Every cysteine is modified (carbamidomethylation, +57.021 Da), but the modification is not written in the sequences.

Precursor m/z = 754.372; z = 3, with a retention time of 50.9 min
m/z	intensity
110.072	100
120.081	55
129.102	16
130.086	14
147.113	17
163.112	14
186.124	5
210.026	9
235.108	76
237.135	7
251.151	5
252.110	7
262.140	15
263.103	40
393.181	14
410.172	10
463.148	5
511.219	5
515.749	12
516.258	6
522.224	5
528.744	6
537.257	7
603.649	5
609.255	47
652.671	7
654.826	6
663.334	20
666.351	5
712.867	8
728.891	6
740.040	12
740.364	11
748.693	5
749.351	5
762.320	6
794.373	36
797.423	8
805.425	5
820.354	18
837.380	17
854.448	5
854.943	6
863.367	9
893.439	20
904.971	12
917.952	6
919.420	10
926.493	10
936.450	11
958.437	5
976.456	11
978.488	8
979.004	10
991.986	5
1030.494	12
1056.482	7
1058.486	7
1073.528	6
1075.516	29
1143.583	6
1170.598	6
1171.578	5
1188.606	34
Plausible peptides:
#1 DFFTNHTLVLHVAR[Deamidated]SEMDK - good, 90%
Modifications: citrullination on R14; Formula: C100H153N27O31S; Calculated mass: 2260.0947 Da; Cleavages seen: 15 of 18; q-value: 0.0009; Protein match: Protein-arginine deiminase type-4 (PADI4, Q9UM07); Neutral mass: 2260.094 Da; Order not fixed by the main ion series: D1-F2, N5-H6, A13-R14
What each peak is:
imm(H): 110.072
a2: 235.108
imm(F): 120.081
y5: 609.255
b2: 263.103
b10: 1188.606
b9: 1075.516
b11++: 663.334
y7-NH3: 820.354
y1: 147.113
y7: 837.380
y1-H2O: 129.102
y2: 262.140
y1-NH3: 130.086
y3: 393.181
y8: 936.450
b8: 976.456
y8-NH3: 919.420
b3: 410.172
b7: 863.367
b12++: 712.867
int(HV): 237.135
y9-NH3: 1056.482
b9-NH3: 1058.486
y9++: 537.257
int(NH): 252.110
y16-NH3++: 917.952
b6: 762.320
y9-NH3++: 528.744
b11-NH3++: 654.826
b10-H2O: 1170.598
precursor-NH3+++: 748.693
y4: 522.224
b8-H2O: 958.437
b4: 511.219
b10-NH3: 1171.578
b17-NH3++: 991.986
int(LH): 251.151
int(SEMD): 463.148

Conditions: The enzyme used for digestion was trypsin. Fragmentation: HCD; instrument: Q Exactive.